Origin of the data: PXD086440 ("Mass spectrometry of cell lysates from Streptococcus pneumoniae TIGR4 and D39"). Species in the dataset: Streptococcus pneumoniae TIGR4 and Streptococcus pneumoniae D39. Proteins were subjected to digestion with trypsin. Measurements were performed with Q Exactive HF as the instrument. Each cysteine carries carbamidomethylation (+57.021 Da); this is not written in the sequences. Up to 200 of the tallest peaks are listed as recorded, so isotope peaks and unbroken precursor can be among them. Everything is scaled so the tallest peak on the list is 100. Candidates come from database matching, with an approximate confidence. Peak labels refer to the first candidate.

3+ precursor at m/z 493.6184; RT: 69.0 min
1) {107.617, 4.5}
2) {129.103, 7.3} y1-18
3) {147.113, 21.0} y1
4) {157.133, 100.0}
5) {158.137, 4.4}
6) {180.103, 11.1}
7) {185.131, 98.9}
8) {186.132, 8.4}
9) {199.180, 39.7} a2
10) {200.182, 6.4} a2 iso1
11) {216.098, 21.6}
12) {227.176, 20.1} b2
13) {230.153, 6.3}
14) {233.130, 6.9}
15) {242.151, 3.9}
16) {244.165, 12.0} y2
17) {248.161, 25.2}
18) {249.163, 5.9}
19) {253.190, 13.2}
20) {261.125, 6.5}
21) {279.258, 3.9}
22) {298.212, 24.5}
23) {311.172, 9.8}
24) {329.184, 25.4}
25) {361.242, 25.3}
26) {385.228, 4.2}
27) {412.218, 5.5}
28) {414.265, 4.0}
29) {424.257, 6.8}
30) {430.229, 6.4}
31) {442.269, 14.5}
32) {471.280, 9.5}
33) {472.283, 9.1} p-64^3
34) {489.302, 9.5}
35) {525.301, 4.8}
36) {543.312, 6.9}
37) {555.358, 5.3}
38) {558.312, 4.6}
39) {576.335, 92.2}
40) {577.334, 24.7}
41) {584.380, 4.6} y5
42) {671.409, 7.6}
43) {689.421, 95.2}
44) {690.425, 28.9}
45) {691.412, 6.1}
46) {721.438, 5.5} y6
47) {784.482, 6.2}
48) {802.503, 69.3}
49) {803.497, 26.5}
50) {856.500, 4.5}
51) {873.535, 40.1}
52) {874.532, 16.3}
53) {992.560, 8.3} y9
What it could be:
- ILM(ox)LAAEHILNPK | probable, 90%
PTMs: oxidation on M3
Elemental formula: C67H115N17O18S
Theoretical neutral mass: 1477.8327 Da
Precursor error: +0.5 ppm
Bond coverage: 6 of 12
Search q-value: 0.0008
Source protein: DNA-directed RNA polymerase subunit beta' (rpoC, Q04IK7)
Position in protein: 472-484
Organism: Streptococcus pneumoniae
Stretches of unproven order: M3-L4, A5-E7, I9-N11
Another precursor seems to contribute: LAILSQLTK [z=2] - 185.131 b2, 248.161 y2, 298.212 b3, 489.302 y4, 576.335 y5, 689.421 y6, 802.503 y7